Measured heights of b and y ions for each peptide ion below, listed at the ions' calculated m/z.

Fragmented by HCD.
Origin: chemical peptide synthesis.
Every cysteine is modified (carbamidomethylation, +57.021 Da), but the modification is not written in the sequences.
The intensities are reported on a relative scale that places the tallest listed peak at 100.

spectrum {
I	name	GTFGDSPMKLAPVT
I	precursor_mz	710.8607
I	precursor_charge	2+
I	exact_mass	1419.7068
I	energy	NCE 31
mz	Rel. Int.	label
120.066	12.9	y1+
159.076	7.0	b2+
219.134	8.6	y2+
306.145	2.6	b3+
316.187	100.0	y3+
363.166	4.6	b4+
387.224	8.9	y4+
428.752	0.6	y8++
461.210	1.9	b9++
472.268	4.0	y9++
478.193	5.2	b5+
517.752	2.3	b10++
553.271	3.1	b11++
565.225	6.7	b6+
601.797	17.2	b12++
651.332	2.5	b13++
759.443	1.8	y7+
793.319	5.3	b8+
856.496	23.3	y8+
921.413	7.8	b9+
943.528	11.1	y9+
1034.498	18.5	b10+
1058.555	5.1	y10+
1105.535	86.9	b11+
1115.577	12.5	y11+
1262.645	1.8	y12+
1301.656	3.6	b13+
}

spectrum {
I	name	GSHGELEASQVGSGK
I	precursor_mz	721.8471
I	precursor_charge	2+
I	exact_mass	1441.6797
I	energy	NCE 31
mz	Rel. Int.	label
147.113	8.1	y1+
204.134	26.3	y2+
282.120	53.3	b3+
291.166	19.2	y3+
339.141	22.0	b4+
348.188	65.9	y4+
447.256	37.7	y5+
468.184	41.1	b5+
581.268	28.8	b6+
649.820	100.0	y13++
662.347	21.5	y7+
693.336	16.5	y14++
710.310	19.7	b7+
733.384	36.9	y8+
781.348	20.8	b8+
862.427	45.1	y9+
975.511	42.0	y10+
996.438	16.5	b10+
1095.506	28.2	b11+
1104.553	23.1	y11+
1161.575	87.4	y12+
}

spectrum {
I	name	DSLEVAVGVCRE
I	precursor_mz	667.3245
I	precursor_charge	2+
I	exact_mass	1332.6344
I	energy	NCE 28
mz	Rel. Int.	label
148.060	14.2	y1+
203.066	9.4	b2+
304.162	4.6	y2+
316.150	12.9	b3+
395.697	1.0	y7++
445.193	42.4	b4+
464.192	13.8	y3+
544.261	16.5	b5+
563.261	12.9	y4+
566.295	1.3	y10++
593.798	2.7	b11++
615.298	21.9	b6+
620.282	100.0	y5+
714.367	5.5	b7+
719.350	52.6	y6+
771.388	3.5	b8+
790.388	89.9	y7+
889.456	47.7	y8+
1018.499	23.3	y9+
1131.583	2.2	y10+
}

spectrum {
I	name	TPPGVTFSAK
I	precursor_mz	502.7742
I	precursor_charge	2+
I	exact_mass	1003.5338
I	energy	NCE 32
mz	Rel. Int.	label
147.113	4.9	y1+
199.108	27.5	b2+
218.150	2.1	y2+
296.160	1.7	b3+
305.182	4.3	y3+
353.182	0.5	b4+
355.198	2.3	y7++
403.724	35.1	y8++
452.250	80.0	y4+
553.298	9.2	y5+
652.366	3.6	y6+
700.366	0.2	b7+
709.388	15.4	y7+
787.398	0.1	b8+
806.441	100.0	y8+
858.436	0.2	b9+
903.493	1.8	y9+
}

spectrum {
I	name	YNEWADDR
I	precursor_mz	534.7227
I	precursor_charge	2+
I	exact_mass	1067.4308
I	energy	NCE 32
mz	Rel. Int.	label
175.119	26.7	y1+
278.114	55.0	b2+
290.146	77.4	y2+
331.648	1.3	y5++
405.173	24.4	y3+
407.156	20.2	b3+
453.191	1.0	y7++
476.210	100.0	y4+
593.235	1.5	b4+
662.289	88.8	y5+
664.273	1.3	b5+
791.332	86.4	y6+
905.375	39.7	y7+
}

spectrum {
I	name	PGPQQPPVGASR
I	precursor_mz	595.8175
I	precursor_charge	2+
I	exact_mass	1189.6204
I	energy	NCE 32
mz	Rel. Int.	label
155.081	6.1	b2+
175.119	2.4	y1+
252.134	1.6	b3+
262.151	1.5	y2+
293.669	0.4	y6++
333.188	0.7	y3+
342.195	3.7	y7++
380.193	16.7	b4+
390.210	4.7	y4+
470.254	0.8	y9++
489.278	0.9	y5+
508.251	18.9	b5+
518.780	29.2	y10++
547.291	8.1	y11++
586.331	9.0	y6+
605.304	2.0	b6+
683.383	100.0	y7+
801.425	1.1	b8+
811.442	16.8	y8+
858.447	0.4	b9+
929.484	0.3	b10+
939.501	3.6	y9+
1036.553	1.7	y10+
1093.575	3.9	y11+
}

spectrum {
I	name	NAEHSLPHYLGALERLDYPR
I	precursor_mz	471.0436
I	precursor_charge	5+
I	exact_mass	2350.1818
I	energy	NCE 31
mz	Rel. Int.	label
175.119	41.3	y1+
270.114	5.0	b5++
272.172	28.5	y2+
354.529	3.3	y8+++
410.227	22.2	y6++
435.235	42.9	y3+
474.749	100.0	y7++
531.291	65.9	y8++
534.951	9.1	y13+++
566.809	19.8	y9++
567.302	21.6	y14+++
595.320	53.4	y10++
651.862	32.5	y11++
663.346	8.8	y5+
733.394	32.6	y12++
850.449	4.1	y14++
}